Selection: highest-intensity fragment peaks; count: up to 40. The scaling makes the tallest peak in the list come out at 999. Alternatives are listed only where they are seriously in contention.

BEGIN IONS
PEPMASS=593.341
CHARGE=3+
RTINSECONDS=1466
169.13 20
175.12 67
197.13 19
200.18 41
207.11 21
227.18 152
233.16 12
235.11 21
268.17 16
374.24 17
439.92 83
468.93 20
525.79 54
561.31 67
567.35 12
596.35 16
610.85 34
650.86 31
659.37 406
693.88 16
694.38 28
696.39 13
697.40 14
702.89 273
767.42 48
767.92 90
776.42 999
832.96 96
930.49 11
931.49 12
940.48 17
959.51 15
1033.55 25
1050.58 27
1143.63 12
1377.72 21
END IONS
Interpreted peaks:
776.42	y13^2+
659.37	y11^2+
702.89	y12^2+
227.18	b2
832.96	y14^2+
767.92	y13-NH3^2+
561.31	y9^2+
175.12	y1
525.79	y8^2+
767.42	y13-H2O^2+
610.85	y10^2+
650.86	y11-NH3^2+
694.38	y12-NH3^2+
1050.58	y8
1033.55	y8-NH3
207.11	int(FS-CO)
235.11	int(FS)
468.93	y12^3+
169.13	int(PV-CO)
197.13	int(PV)
374.24	b3
693.88	y12-H2O^2+
268.17	int(PVA)
696.39	y5
567.35	y4
Best match: IIFSPVAPKEEHVRR [99%]
Molecular formula: C81H132N24O21 | Theoretical neutral mass: 1776.9999 Da | Intensity explained: 91% | Backbone bonds with an ion: 10 of 14 | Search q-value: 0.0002 | Protein match: UDP-N-acetylglucosamine--peptide N-acetylglucosaminyltransferase 110 kDa subunit (OGT, O15294) | Location: 900-914 | Observed mass: 1777.001 Da | Order taken from the database: P8-E10, H12-R14

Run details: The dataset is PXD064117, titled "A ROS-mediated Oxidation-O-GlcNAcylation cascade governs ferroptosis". The sample originates from Homo sapiens. Sample conditions: material: gel band of OGT protein; extract: SDS-PAGE in-gel trypsin digest. Digestion enzyme: trypsin. Data were collected with HCD fragmentation on Orbitrap Fusion Lumos.